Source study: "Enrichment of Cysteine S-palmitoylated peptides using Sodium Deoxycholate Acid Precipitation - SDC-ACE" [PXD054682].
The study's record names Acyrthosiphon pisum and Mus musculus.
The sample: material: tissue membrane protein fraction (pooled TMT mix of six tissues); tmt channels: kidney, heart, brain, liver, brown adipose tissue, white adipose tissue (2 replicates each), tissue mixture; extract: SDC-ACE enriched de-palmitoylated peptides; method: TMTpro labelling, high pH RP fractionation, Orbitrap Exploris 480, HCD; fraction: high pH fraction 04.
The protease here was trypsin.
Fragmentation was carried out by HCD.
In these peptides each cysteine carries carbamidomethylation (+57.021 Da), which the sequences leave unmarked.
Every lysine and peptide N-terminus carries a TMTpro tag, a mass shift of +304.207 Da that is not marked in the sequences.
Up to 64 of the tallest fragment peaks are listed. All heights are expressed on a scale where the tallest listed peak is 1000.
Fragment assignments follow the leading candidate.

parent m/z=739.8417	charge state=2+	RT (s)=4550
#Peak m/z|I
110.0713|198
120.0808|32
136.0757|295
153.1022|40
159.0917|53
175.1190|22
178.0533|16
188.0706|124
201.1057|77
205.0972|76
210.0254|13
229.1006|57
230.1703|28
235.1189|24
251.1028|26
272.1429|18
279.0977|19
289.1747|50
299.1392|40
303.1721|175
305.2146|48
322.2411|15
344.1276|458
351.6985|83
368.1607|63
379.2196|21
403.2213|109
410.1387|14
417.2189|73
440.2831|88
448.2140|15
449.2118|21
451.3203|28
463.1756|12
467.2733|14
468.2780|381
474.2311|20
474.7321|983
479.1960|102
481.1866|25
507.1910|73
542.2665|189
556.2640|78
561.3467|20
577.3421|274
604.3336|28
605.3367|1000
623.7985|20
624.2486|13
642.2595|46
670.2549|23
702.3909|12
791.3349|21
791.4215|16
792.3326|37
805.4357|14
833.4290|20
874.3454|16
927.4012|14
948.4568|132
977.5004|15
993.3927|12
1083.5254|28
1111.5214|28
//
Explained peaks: b2 = 605.3367, b5(2+) = 474.7321, internal PMD = 344.1276, b1 = 468.2780, immonium Y = 136.0757, a2 = 577.3421, immonium H = 110.0713, b5 = 948.4568, a1 = 440.2831, b6(2+) = 556.2640, internal PM-28 = 201.1057, y1 = 205.0972, b4(2+) = 417.2189, internal PMDY = 507.1910, y2 = 368.1607, internal PM = 229.1006, immonium W = 159.0917, whole tag = 305.2146, a6 = 1083.5254, b6 = 1111.5214, internal DY-28 = 251.1028, internal HPMD = 481.1866, internal HP = 235.1189, internal PMDYY = 670.2549, b4 = 833.4290, internal DY = 279.0977, y6 = 874.3454, internal MDY = 410.1387, a4 = 805.4357, b3 = 702.3909, y7-18 = 993.3927
Ranked matches:
#1 YHPMDYYW: very high
Calculated monoisotopic mass: 1477.6661 Da | Mass error: +1.8 ppm | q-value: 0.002 | Species: Mus musculus | Precursor neutral mass: 1477.669 Da | Termini: one end was not made by the enzyme | Order taken from the database: none